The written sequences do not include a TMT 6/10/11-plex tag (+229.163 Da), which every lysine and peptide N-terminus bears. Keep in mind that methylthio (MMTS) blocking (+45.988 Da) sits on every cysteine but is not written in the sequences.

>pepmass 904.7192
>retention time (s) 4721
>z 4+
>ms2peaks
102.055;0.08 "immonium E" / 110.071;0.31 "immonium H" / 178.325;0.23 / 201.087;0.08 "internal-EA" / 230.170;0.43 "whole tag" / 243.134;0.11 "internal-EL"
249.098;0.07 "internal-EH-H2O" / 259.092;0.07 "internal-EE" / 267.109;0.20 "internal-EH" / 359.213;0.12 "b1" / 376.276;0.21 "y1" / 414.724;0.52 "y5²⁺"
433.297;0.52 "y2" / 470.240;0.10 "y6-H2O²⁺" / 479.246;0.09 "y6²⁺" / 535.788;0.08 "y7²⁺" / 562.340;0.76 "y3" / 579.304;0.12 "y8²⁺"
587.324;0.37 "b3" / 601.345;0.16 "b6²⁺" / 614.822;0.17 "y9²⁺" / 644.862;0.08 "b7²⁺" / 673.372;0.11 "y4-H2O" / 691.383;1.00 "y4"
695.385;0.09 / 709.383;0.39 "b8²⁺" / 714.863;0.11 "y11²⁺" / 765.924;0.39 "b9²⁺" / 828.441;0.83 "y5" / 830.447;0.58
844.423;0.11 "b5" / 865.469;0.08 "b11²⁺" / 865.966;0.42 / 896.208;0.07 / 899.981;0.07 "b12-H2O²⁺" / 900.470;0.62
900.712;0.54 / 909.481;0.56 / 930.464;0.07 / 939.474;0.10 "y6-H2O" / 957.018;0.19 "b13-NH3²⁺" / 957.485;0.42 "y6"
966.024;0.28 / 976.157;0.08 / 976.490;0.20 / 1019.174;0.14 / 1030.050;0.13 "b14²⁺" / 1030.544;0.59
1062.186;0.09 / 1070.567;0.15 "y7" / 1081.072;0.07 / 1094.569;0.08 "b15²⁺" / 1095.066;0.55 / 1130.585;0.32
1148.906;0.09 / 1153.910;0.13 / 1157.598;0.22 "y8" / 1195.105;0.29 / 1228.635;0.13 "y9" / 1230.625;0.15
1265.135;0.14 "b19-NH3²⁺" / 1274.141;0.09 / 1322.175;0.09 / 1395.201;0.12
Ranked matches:
1. Q[Deamidated]IDQEKSELQASLEEAEASLEHEEGK - confident, 99%
Modifications: deamidation on Q1
Elemental formula: C145[13C]12H254N35[15N]3O58
Theoretical neutral mass: 3614.8408 Da
Error: +1.9 ppm
Precursor neutral mass: 3614.848 Da

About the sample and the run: The sample was obtained from Mus musculus. The digesting enzyme was trypsin. Spectrometer: Orbitrap Fusion Lumos.